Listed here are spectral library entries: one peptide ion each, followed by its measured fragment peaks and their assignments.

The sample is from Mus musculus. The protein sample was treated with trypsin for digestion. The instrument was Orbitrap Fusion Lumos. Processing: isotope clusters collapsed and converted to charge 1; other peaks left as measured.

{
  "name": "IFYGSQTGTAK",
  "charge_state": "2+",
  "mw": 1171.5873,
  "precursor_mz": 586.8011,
  "peak_list": [[912.442,999,"y9"],[749.378,341,"y8"],[1172.483,309],[233.165,308,"a2"],[1171.567,307],[1059.510,233,"y10"],[261.160,216,"b2"],[293.077,163],[879.423,125],[751.364,125],[341.182,94],[906.456,92],[862.399,65],[120.081,64,"immonium F"],[692.357,64,"y7"],[136.076,49,"immonium Y"],[894.430,44,"y9-H2O"],[901.382,37],[276.050,37],[622.324,34],[454.266,32],[267.097,31],[1034.511,30],[129.102,29,"y1-H2O"],[110.071,29],[273.119,28,"GSQ internal"],[509.238,28],[147.113,26,"y1"],[283.143,26],[1136.536,24],[665.301,24],[266.124,24],[313.187,22],[815.424,21],[542.329,21],[841.401,20],[928.474,20],[687.364,19],[362.202,19],[323.172,19],[578.241,18],[477.267,18,"y5"],[905.403,18],[520.255,18],[605.324,17,"y6"],[143.045,17],[376.219,17,"y4"],[148.065,16],[557.229,16],[431.710,16],[148.058,15],[301.141,15],[145.061,14,"GS internal"],[217.137,14],[421.136,14],[683.310,13],[578.735,13],[582.264,13],[800.419,12],[218.150,12,"y2"],[455.735,12],[431.210,11]]
}
Certainty: near certain, 99%